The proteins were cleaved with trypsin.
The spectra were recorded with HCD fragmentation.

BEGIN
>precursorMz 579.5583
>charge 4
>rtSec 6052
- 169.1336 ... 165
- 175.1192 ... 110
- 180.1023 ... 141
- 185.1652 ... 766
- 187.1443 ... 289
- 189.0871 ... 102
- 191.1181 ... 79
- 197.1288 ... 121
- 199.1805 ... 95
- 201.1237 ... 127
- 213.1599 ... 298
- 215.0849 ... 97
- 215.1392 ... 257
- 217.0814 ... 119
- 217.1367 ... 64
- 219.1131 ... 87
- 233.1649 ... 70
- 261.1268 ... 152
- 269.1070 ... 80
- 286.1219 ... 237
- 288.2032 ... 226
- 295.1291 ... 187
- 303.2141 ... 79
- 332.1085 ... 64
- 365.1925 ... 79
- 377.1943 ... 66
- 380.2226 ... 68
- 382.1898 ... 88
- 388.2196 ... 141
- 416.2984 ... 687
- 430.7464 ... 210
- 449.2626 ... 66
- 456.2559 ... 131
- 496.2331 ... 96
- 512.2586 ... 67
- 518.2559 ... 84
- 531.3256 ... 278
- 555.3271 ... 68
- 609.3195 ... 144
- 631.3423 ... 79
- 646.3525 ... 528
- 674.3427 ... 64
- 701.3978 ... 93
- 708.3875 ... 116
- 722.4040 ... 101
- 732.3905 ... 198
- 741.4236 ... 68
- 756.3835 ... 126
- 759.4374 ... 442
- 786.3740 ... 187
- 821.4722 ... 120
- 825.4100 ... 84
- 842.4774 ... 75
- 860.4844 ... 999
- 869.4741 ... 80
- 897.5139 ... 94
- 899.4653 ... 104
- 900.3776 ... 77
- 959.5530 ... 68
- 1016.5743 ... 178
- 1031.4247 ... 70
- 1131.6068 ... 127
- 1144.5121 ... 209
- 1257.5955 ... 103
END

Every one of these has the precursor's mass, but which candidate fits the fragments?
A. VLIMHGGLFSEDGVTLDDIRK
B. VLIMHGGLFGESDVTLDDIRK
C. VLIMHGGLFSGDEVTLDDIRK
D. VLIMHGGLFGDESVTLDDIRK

Selected: A, VLIMHGGLFSEDGVTLDDIRK.

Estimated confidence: 99%
Fragment ions:
| m/z | ion |
|---|---|
| 185.1652 | a2 |
| 187.1443 | int. TL-CO |
| 189.0871 | int. SE-CO |
| 197.1288 | int. TL-H2O |
| 201.1237 | int. VT |
| 213.1599 | b2 |
| 215.1392 | int. TL |
| 217.0814 | int. SE |
| 269.1070 | int. MH |
| 303.2141 | y2 |
| 332.1085 | int. SED |
| 365.1925 | int. HGGL |
| 380.2226 | y6++ |
| 382.1898 | int. IMH |
| 416.2984 | y3 |
| 430.7464 | y7++ |
| 531.3256 | y4 |
| 646.3525 | y5 |
| 674.3427 | y12++ |
| 708.3875 | b7 |
| 741.4236 | y6-H2O |
| 759.4374 | y6 |
| 821.4722 | b8 |
| 842.4774 | y7-H2O |
| 860.4844 | y7 |
| 959.5530 | y8 |
| 1016.5743 | y9 |
| 1131.6068 | y10 |